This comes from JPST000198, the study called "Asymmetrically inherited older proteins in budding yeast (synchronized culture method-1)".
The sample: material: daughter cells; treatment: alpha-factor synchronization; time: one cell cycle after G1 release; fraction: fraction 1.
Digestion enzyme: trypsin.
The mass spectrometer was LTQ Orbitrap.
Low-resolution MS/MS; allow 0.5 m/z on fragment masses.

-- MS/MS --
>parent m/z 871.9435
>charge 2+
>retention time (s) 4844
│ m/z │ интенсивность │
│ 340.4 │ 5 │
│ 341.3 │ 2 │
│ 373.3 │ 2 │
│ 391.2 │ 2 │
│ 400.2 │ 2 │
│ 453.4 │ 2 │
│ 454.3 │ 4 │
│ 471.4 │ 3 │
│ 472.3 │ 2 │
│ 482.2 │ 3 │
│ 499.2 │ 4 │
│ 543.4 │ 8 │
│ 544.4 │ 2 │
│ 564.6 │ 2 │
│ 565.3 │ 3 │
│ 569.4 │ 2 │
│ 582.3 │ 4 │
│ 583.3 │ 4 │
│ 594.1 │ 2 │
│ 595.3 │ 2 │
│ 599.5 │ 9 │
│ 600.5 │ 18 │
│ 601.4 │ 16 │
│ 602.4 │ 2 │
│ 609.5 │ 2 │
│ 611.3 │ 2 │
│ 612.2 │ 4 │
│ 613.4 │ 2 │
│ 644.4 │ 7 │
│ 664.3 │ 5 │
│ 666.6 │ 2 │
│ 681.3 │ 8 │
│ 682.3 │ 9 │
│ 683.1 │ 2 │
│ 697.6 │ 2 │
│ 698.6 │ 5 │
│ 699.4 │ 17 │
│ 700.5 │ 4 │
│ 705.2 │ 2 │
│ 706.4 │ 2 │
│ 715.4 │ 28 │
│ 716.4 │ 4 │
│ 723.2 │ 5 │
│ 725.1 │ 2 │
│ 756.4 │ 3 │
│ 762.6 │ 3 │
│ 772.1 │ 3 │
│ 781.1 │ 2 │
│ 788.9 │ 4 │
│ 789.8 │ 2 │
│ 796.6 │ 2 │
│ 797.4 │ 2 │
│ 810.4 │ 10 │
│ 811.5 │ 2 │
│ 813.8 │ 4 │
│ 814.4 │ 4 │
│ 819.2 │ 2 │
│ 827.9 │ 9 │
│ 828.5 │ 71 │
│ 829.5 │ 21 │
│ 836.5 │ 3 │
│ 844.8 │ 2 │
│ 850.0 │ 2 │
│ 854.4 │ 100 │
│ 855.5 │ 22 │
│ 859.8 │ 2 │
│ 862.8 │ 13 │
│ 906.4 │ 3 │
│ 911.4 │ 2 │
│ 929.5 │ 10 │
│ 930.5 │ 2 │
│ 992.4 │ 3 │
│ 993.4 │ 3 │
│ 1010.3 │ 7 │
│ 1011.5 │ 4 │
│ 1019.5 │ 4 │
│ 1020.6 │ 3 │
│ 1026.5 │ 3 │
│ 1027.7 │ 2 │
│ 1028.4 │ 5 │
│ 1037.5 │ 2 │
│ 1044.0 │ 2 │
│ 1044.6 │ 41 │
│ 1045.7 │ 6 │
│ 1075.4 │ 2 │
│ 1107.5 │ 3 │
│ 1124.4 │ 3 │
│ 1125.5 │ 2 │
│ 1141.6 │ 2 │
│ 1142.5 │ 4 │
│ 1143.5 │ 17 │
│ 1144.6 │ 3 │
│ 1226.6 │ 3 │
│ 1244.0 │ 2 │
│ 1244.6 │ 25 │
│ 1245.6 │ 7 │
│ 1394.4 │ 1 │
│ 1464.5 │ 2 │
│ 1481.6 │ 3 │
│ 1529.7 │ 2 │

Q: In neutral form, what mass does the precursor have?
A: First m/z − 1.00728, then × 2: 1741.872 Da.

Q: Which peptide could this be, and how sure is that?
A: VNDGLTVDTINPLEDK
Posterior probability: 0.99
Also possible: none in contention

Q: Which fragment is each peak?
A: 828.5 is y7, 1044.6 is y9, 715.4 is y6, 1244.6 is y11, 829.5 is y7 iso1, 600.5 is b6, 699.4 is b7, 1143.5 is y10, 601.4 is y5, 862.8 is precursor-H2O++, 929.5 is y8, 810.4 is y7-H2O, 682.3 is b7-NH3, 681.3 is b7-H2O, 1245.6 is y11 iso1, 1045.7 is y9 iso1, 716.4 is y6 iso1, 582.3 is b6-H2O, 814.4 is b8, 700.5 is b7 iso1, 1026.5 is y9-H2O, 1144.6 is y10 iso1, 471.4 is a5, 482.2 is b5-NH3, 1226.6 is y11-H2O, 373.3 is y3-H2O, 602.4 is y5 iso1, 391.2 is y3, 930.5 is y8 iso1, 683.1 is b7-NH3 iso1